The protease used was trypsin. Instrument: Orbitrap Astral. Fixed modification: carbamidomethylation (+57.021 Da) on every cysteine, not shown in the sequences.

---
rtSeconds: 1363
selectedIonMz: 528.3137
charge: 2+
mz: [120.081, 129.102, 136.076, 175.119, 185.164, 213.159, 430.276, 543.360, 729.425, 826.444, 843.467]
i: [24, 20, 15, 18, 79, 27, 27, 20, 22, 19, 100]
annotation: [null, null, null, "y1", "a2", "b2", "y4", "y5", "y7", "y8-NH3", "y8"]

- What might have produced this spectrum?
  LVNGELAALR
Probability: 0.99